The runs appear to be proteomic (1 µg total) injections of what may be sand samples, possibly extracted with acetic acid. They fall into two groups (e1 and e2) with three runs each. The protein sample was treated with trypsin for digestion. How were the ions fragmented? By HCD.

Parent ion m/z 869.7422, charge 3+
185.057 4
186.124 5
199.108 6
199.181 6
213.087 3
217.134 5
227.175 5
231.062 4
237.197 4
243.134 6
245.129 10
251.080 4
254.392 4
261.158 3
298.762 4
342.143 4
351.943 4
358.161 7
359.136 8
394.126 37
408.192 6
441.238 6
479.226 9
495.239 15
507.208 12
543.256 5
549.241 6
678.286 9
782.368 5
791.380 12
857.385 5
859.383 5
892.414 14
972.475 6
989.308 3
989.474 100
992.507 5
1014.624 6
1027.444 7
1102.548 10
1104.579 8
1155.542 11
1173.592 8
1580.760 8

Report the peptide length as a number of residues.
Residue count: 21.

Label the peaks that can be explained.
549.241: y4, 678.286: y5 +E, 791.380: y6 +L, 892.414: y7 +T, 989.474: y8 +P, 495.239: y8²⁺, 1102.548: y9 +L, 1173.592: y10 +A, 1580.760: y13 +PFY, 231.062: b2 +DD, 394.126: b3 +Y, 507.208: b4 +I, 1027.444: b8, 782.368: y13-NH3²⁺, 199.108: int. PT, 199.181: int. IL-CO, 217.134: int. PF-CO, 227.175: int. IL, 243.134: int. LE, 245.129: int. PF, 358.161: int. LED, 408.192: int. YPF, 441.238: int. PTLE, 479.226: int. PFYA

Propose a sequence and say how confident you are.
DDYILEDYPFYALPTLEMNER - 99%